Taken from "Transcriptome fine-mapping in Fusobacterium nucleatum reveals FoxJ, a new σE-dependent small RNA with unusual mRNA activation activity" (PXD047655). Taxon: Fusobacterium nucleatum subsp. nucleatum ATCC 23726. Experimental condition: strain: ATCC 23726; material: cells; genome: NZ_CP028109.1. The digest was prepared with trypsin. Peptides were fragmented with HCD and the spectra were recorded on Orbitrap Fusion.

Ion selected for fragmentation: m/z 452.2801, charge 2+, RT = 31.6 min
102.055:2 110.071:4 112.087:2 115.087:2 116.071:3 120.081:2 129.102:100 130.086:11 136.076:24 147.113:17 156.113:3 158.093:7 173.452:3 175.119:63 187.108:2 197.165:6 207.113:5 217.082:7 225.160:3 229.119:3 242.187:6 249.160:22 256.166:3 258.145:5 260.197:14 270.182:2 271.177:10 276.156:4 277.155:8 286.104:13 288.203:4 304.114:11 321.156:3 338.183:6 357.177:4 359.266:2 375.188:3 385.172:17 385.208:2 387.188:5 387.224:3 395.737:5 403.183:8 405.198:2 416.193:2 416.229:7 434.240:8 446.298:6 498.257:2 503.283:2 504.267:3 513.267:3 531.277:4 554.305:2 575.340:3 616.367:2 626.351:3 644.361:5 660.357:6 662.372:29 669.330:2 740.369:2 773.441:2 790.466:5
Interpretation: LKSESVIK - 0.99
Molecular formula: C40H74N10O13
Calculated monoisotopic mass: 902.5437 Da
Precursor error: +2.2 ppm
Bonds covered: 7 of 7
Source protein: Aspartate--tRNA ligase (aspS, D5RAA0)
Protein positions: 68-75
Species: Fusobacterium nucleatum
Precursor neutral mass: 902.546 Da
Stretches of unproven order: none
Fragment annotation: 102.055 (immonium E) | 129.102 (y1-H2O) | 130.086 (y1-NH3) | 147.113 (y1) | 225.160 (b2-NH3) | 242.187 (b2) | 260.197 (y2) | 286.104 (internal SES-H2O) | 304.114 (internal SES) | 359.266 (y3) | 387.224 (y7-NH3++) | 395.737 (y7++) | 403.183 (internal SESV) | 446.298 (y4) | 575.340 (y5) | 616.367 (a6) | 626.351 (b6-H2O) | 644.361 (b6) | 662.372 (y6) | 773.441 (y7-NH3) | 790.466 (y7)